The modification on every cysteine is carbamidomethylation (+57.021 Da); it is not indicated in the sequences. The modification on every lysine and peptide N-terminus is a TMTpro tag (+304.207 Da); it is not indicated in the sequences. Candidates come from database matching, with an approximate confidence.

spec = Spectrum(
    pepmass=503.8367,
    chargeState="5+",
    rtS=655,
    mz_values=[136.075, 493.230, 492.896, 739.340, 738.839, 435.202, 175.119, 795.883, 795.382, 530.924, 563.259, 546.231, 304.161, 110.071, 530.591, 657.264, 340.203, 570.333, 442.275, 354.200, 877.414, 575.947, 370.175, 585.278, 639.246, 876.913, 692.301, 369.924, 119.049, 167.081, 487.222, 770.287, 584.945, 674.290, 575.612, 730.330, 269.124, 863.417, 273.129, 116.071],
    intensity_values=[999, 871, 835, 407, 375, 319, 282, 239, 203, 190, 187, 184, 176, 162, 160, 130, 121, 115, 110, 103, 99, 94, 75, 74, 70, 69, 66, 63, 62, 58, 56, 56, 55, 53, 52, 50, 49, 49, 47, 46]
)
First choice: HQHMHDRDDLYAEQMER
Conf.: almost certain
Theoretical neutral mass: 2514.1453 Da
Bond coverage: 11 of 16
Neutral mass: 2514.147 Da
Residues the ladder does not order: M4-D9
Fragment matches: imm. H at 110.071, imm. Y at 136.075, y1 at 175.119, y4-H2O++ at 273.129, y2 at 304.161, b3++ at 354.200, y3 at 435.202, b1 at 442.275, b9+++ at 492.896, b9+++ isotope at 493.230, b10+++ at 530.591, b10+++ isotope at 530.924, y4-NH3 at 546.231, y4 at 563.259, b2 at 570.333, b11+++ at 584.945, b11+++ isotope at 585.278, y5-H2O at 674.290, y5 at 692.301, b9-NH3++ at 730.330, b9++ at 738.839, b9++ isotope at 739.340, b10++ at 795.382, b10++ isotope at 795.883, b11++ at 876.913, b11++ isotope at 877.414

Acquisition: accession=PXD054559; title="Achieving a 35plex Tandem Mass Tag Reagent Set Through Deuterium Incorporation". Organism(s): Homo sapiens. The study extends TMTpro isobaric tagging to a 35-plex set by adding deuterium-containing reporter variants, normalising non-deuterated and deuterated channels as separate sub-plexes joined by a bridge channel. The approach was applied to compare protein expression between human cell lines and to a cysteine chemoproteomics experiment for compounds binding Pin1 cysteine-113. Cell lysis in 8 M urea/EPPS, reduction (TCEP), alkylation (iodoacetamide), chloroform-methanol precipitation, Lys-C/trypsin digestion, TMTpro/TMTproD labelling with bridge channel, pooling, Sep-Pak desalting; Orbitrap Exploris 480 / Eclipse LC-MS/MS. Experimental condition: material: cells. Proteolysis: trypsin. Fragmentation type: HCD.